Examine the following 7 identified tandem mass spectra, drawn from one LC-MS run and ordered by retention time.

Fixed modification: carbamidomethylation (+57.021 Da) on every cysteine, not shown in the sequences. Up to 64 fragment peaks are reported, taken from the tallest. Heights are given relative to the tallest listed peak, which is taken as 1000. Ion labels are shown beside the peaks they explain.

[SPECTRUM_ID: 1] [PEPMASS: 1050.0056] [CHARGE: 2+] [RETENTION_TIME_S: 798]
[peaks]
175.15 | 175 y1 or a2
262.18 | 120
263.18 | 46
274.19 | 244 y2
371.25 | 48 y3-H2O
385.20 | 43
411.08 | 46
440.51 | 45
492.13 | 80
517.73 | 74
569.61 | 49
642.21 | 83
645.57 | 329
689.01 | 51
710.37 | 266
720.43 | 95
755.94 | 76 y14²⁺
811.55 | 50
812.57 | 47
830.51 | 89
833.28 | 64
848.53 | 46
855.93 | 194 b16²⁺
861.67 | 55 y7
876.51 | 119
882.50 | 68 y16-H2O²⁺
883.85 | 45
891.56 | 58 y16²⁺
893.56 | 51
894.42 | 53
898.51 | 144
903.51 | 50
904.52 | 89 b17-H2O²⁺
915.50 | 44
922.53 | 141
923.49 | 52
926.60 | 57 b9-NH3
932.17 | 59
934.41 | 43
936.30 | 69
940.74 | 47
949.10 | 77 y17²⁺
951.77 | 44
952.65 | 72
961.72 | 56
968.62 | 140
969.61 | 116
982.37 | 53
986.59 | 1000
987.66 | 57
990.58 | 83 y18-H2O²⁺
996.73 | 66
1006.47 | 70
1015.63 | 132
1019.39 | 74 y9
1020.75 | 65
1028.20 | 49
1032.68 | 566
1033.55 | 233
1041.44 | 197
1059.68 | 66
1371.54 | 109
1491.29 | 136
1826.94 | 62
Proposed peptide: TTDRDGTVPHSAPHHTDVR [0.99]
Bond coverage: 7 of 18
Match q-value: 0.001

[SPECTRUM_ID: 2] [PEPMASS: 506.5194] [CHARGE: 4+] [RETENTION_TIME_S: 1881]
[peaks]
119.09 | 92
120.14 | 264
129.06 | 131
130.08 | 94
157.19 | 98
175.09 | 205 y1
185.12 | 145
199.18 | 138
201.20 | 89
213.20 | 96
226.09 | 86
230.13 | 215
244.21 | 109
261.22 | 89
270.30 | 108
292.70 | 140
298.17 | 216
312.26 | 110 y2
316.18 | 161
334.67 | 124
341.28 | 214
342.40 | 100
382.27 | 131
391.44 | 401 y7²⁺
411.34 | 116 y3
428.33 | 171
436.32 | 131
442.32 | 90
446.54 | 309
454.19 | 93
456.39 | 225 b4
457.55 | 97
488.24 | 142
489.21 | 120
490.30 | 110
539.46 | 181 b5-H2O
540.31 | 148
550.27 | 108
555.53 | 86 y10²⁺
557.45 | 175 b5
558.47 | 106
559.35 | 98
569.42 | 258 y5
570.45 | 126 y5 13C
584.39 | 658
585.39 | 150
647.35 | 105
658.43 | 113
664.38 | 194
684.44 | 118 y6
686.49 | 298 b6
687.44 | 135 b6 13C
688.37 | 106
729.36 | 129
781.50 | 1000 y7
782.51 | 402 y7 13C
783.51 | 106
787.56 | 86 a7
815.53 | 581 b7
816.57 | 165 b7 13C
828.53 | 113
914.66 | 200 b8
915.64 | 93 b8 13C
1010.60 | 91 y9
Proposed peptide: RVTVTEEVVTQPDGTVHR [0.99]
Bond coverage: 12 of 17
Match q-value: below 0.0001

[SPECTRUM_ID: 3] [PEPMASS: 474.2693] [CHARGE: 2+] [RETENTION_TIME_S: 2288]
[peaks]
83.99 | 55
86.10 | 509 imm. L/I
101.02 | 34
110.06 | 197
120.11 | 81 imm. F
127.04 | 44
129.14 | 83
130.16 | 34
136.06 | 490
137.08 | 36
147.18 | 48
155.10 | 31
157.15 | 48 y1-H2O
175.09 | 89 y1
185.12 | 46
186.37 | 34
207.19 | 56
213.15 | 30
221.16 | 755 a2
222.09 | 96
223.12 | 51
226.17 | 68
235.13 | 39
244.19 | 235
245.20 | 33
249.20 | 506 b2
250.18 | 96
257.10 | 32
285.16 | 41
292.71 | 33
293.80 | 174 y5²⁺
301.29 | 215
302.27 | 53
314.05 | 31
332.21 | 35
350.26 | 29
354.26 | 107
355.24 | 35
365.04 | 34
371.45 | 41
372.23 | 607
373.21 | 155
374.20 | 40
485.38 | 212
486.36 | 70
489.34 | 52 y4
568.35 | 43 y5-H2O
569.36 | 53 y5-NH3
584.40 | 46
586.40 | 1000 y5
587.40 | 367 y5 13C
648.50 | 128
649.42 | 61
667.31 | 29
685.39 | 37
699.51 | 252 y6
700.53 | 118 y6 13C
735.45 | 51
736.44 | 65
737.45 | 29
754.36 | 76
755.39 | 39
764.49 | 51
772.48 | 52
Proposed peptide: TFIPTNVR [0.90]
Bond coverage: 4 of 7
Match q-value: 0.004

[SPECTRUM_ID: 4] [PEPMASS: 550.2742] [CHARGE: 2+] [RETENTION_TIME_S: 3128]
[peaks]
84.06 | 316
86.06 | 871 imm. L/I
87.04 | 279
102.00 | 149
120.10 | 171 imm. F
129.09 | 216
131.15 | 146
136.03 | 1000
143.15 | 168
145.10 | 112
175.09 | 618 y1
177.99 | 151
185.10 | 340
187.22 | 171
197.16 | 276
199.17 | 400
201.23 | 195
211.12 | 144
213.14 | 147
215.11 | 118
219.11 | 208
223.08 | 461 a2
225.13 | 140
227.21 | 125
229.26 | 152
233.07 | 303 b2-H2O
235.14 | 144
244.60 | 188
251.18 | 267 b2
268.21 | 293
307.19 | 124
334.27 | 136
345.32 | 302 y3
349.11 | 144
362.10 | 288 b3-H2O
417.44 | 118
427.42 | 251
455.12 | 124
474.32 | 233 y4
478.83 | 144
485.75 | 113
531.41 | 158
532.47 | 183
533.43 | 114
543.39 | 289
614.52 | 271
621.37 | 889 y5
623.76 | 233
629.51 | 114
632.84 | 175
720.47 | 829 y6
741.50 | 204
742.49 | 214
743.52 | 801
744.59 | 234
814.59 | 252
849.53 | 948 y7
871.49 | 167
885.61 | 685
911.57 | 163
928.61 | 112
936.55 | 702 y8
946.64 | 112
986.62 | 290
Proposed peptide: YSEVFEGLR [0.99]
Bond coverage: 7 of 8
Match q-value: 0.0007

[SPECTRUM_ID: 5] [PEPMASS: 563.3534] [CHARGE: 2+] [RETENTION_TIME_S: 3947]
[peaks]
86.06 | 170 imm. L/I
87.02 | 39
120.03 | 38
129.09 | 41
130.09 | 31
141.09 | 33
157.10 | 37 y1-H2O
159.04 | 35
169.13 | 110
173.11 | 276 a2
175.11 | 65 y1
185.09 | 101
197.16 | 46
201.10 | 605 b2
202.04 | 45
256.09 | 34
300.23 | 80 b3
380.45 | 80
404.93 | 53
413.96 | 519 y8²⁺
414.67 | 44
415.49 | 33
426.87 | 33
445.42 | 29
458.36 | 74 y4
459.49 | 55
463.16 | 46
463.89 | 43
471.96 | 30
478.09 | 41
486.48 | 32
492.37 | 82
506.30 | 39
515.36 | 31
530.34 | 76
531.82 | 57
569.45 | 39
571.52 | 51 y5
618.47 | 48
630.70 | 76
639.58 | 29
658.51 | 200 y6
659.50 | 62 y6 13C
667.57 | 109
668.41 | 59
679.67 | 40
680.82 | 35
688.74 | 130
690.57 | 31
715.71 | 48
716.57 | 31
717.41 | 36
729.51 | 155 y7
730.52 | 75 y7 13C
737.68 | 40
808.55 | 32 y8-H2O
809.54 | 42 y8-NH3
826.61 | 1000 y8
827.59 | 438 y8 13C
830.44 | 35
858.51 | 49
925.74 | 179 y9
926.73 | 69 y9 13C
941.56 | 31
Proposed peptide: TVVPASLGIIR [0.99]
Bond coverage: 7 of 10
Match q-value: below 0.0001

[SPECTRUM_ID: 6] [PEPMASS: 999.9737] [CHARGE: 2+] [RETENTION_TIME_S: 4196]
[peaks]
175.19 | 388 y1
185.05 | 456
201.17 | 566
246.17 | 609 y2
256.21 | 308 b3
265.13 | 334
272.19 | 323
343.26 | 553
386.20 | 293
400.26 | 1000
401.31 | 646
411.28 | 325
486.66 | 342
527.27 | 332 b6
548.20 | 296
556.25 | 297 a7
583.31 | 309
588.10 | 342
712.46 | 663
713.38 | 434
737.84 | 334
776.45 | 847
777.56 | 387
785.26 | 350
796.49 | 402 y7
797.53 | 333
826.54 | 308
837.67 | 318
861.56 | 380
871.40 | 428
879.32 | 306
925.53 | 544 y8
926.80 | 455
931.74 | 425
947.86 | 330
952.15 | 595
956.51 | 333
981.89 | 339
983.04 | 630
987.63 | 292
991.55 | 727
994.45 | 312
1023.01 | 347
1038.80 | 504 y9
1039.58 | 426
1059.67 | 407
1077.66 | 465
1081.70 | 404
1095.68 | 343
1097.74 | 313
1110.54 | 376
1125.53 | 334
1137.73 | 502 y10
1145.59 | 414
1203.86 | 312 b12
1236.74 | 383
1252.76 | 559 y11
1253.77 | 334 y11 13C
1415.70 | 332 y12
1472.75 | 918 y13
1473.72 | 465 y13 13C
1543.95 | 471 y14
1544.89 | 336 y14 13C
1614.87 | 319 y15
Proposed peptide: LAAEAAGYDVLEYNASDAR [0.99]
Bond coverage: 12 of 18
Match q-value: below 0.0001

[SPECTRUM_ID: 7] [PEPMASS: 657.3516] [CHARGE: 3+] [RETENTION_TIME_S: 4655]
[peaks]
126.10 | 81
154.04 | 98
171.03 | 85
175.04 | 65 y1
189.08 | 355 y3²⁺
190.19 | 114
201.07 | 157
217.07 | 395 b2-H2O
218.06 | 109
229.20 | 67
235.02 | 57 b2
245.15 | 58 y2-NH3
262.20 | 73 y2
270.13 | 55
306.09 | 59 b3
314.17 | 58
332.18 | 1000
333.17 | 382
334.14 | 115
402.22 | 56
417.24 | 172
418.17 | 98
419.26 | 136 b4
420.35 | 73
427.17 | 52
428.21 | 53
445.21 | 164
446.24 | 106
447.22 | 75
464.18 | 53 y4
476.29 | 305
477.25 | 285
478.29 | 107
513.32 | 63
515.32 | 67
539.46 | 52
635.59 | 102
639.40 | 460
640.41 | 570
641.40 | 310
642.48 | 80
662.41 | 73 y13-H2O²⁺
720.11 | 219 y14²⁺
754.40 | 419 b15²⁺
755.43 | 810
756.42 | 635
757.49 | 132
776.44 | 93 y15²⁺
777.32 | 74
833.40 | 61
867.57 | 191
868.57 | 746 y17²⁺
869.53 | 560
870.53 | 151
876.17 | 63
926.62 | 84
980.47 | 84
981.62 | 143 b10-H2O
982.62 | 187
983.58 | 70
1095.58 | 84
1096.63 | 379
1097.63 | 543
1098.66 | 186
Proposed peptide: SM[Oxidation]ALLPLVASHLVASSDSR [0.99]
Bond coverage: 8 of 18
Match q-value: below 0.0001

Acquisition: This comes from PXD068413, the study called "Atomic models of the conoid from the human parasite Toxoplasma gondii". The material is from Toxoplasma gondii. The protease here was trypsin. The instrument was Orbitrap Eclipse. Fragments were measured at unit resolution, so match them within 0.5 m/z.